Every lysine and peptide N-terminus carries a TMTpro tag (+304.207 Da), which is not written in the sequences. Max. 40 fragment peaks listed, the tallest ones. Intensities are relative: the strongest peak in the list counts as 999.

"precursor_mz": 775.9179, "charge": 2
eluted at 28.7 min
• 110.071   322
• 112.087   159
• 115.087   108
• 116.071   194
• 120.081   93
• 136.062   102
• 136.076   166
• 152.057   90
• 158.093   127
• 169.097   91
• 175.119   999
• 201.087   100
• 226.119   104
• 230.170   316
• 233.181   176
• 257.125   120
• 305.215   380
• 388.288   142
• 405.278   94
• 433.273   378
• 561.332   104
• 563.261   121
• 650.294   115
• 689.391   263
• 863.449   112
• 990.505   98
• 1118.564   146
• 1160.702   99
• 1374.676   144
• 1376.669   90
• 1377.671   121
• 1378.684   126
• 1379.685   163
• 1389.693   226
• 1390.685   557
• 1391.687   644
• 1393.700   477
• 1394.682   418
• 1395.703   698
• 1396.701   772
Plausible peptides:
1) QQQLVSGMAER | 99%
Molecular formula: C58[13C]7H112N18[15N]2O21S; Monoisotopic mass: 1549.8207 Da; Error: +0.3 ppm; Explained intensity: 31%; Cleavages seen: 6 of 10; Species: Homo sapiens
Interpreted peaks: 112.087 = immonium R-NH3; 158.093 = y_1-NH3; 175.119 = y_1; 305.215 = whole tag; 405.278 = a_1; 433.273 = b_1; 561.332 = b_2; 563.261 = y_5; 650.294 = y_6; 689.391 = b_3; 990.505 = y_9; 1118.564 = y_10

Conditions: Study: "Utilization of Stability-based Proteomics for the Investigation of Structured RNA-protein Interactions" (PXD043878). In terms of species, the sample is from Homo sapiens. Experimental condition: strain: LNCaP; material: nuclear lysate. Proteolytic enzyme: trypsin. Mass spectrometer: Orbitrap Exploris 480. Fragmentation method: HCD.